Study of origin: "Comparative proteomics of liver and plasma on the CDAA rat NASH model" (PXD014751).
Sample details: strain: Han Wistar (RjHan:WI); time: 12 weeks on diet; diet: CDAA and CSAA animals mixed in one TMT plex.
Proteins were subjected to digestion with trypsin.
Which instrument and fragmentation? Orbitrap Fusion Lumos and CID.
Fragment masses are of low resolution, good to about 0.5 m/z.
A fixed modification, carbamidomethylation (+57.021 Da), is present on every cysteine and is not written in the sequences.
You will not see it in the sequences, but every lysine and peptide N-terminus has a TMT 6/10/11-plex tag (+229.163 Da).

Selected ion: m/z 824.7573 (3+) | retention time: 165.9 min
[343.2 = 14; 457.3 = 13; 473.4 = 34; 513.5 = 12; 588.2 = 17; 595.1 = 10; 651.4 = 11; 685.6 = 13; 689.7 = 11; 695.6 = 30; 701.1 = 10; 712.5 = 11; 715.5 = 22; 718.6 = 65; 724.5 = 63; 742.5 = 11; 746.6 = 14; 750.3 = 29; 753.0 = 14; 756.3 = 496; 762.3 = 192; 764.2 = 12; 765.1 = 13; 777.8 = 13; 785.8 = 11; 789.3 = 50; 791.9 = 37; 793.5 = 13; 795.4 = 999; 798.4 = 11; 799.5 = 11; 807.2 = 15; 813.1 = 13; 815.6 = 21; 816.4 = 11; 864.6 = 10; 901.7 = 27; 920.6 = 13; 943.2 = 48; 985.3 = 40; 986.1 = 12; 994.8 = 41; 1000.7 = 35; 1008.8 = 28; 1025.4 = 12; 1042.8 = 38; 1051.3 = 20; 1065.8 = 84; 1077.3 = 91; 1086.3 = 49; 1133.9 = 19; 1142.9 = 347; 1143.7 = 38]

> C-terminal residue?
That is alanine (A).

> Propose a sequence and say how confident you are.
LNPNKDNDGGAGDLEDSLVA
Confidence in the match: 0.99

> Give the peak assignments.
mz,ion
1142.9,b18++
1077.3,b17-H2O++
1065.8,y19++
1086.3,b17++
985.3,b15++
1042.8,b16++

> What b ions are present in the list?
b15, b16, b17 and b18.

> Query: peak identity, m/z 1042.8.
The m/z 1042.8 peak is b16++, meaning the first 16 residues (LNPNKDNDGGAGDLED), charge 2+.